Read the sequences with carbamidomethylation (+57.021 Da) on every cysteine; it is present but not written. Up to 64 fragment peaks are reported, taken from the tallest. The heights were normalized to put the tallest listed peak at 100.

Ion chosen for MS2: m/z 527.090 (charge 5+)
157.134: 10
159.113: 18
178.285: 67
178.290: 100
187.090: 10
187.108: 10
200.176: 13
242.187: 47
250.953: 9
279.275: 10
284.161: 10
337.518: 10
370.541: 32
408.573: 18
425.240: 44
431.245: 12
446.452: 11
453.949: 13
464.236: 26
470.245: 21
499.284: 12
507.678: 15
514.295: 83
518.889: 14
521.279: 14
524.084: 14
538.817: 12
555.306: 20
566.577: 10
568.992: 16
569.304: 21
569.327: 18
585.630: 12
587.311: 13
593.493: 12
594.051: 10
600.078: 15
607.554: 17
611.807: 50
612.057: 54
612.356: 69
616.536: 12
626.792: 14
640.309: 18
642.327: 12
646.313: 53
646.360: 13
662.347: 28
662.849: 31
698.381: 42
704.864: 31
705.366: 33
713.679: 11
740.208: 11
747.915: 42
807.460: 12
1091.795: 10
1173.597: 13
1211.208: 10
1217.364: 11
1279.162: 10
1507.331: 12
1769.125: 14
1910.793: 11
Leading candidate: VHMAHITHPLVGDPVYGGRPRPPK
Reliability: low
Assignments:
157.134: 10 "unassigned"
159.113: 18 "unassigned"
178.285: 67 "unassigned"
178.290: 100 "unassigned"
187.090: 10 "unassigned"
187.108: 10 "unassigned"
200.176: 13 "unassigned"
242.187: 47 "unassigned"
250.953: 9 "unassigned"
279.275: 10 "unassigned"
284.161: 10 "unassigned"
337.518: 10 "unassigned"
370.541: 32 "unassigned"
408.573: 18 "y11+++"
425.240: 44 "unassigned"
431.245: 12 "unassigned"
446.452: 11 "unassigned"
453.949: 13 "unassigned"
464.236: 26 "b8++"
470.245: 21 "b13+++"
499.284: 12 "unassigned"
507.678: 15 "unassigned"
514.295: 83 "y9++"
518.889: 14 "unassigned"
521.279: 14 "unassigned"
524.084: 14 "unassigned"
538.817: 12 "unassigned"
555.306: 20 "unassigned"
566.577: 10 "unassigned"
568.992: 16 "y16+++"
569.304: 21 "b10++"
569.327: 18 "y16+++ iso1"
585.630: 12 "unassigned"
587.311: 13 "unassigned"
593.493: 12 "unassigned"
594.051: 10 "unassigned"
600.078: 15 "unassigned"
607.554: 17 "unassigned"
611.807: 50 "unassigned"
612.057: 54 "unassigned"
612.356: 69 "y11++"
616.536: 12 "unassigned"
626.792: 14 "unassigned"
640.309: 18 "unassigned"
642.327: 12 "unassigned"
646.313: 53 "unassigned"
646.360: 13 "unassigned"
662.347: 28 "unassigned"
662.849: 31 "unassigned"
698.381: 42 "y13++"
704.864: 31 "b13++"
705.366: 33 "b13++ iso1"
713.679: 11 "unassigned"
740.208: 11 "unassigned"
747.915: 42 "y14++"
807.460: 12 "unassigned"
1091.795: 10 "unassigned"
1173.597: 13 "unassigned"
1211.208: 10 "unassigned"
1217.364: 11 "unassigned"
1279.162: 10 "unassigned"
1507.331: 12 "unassigned"
1769.125: 14 "unassigned"
1910.793: 11 "unassigned"

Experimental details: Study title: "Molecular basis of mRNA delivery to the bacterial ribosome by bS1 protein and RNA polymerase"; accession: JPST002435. Sample species: Escherichia coli. The sample: fraction: peptide SEC fraction 8. The digestion used trypsin. Note that the data were acquired on Orbitrap Fusion Lumos with HCD fragmentation.